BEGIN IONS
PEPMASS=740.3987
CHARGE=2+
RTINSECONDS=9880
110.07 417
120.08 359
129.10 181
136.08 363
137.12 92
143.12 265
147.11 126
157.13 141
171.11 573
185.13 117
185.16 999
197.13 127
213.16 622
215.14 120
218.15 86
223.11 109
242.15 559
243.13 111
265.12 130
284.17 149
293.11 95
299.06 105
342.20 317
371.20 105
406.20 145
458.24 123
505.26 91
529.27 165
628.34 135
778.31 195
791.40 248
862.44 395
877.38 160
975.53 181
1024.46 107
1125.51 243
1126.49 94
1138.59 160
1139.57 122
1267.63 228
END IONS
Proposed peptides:
1. VIQ[+0.9840]YLAYVASSHK | 0.99
PTMs: deamidation on Q3; Calculated monoisotopic mass: 1478.7769 Da; Intensity explained: 71%; Bond coverage: 11 of 12; Source protein: Myosin-9 (MYH9, P35579)
What each peak is: Imm-H at 110.07 | y1-H2O at 129.10 | Imm-Y at 136.08 | internal VA-CO at 143.12 | y1 at 147.11 | internal LA-CO at 157.13 | internal VA at 171.11 | internal LA at 185.13 | a2 at 185.16 | b2 at 213.16 | internal Q[+0.9840]Y-CO at 265.12 | y2 at 284.17 | internal Q[+0.9840]Y at 293.11 | b3 at 342.20 | y3 at 371.20 | internal IQ[+0.9840]Y at 406.20 | y4 at 458.24 | b4 at 505.26 | y5 at 529.27 | y6 at 628.34 | y7 at 791.40 | y8 at 862.44 | y9 at 975.53 | y10 at 1138.59 | y11 at 1267.63

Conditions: Material from Homo sapiens was analysed. The sample: material: ectopic endometriotic stromal cells; method: SILAC spike-in standard, Q Exactive LC-MS/MS. Proteolysis: trypsin. Method used for fragmentation: HCD.